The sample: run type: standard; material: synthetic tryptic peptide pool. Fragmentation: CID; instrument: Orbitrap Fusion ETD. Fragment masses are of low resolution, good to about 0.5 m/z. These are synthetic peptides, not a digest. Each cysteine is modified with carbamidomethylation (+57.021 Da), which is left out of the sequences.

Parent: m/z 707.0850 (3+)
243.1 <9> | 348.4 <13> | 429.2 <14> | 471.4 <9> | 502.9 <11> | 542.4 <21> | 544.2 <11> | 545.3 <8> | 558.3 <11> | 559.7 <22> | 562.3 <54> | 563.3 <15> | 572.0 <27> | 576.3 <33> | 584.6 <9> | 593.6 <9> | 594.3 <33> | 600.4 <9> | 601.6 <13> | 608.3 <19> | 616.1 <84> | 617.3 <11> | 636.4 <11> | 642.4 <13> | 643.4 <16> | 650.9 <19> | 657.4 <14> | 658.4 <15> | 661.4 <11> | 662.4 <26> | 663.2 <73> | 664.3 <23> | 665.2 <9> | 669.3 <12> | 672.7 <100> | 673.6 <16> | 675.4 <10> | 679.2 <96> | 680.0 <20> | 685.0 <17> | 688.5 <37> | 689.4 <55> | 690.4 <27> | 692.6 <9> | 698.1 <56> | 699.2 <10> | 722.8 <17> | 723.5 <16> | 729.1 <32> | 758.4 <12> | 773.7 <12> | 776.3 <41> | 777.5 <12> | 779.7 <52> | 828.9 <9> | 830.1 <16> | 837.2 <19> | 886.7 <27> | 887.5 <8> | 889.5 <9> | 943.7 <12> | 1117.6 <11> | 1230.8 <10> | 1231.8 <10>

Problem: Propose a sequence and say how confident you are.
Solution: LEGVEHLLLLLLLTDVNSK
Conf.: 0.99

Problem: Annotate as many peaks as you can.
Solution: {"b2": 243.1, "y4-H2O": 429.2, "b9^2": 502.9, "y5-H2O": 544.2, "y10^2": 558.3, "b10^2": 559.7, "y5": 562.3, "y5 iso1": 563.3, "b11^2": 616.1, "y6": 663.2, "y6 iso1": 664.3, "b12^2": 672.7, "b13^2": 729.1, "y7-H2O": 758.4, "y7": 776.3, "y7 iso1": 777.5, "b14^2": 779.7, "b15^2": 837.2, "b16^2": 886.7, "y8": 889.5, "b17^2": 943.7, "b10": 1117.6, "b11": 1230.8}

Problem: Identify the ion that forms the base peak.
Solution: The peak at m/z 672.7 is assigned to b12^2, which represents the first 12 residues (LEGVEHLLLLLL), charge 2+.

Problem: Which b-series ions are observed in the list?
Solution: b2, b9, b10, b11, b12, b13, b14, b15, b16 and b17.

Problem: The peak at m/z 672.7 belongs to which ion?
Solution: m/z 672.7 is b12^2: the first 12 residues (LEGVEHLLLLLL), charge 2+.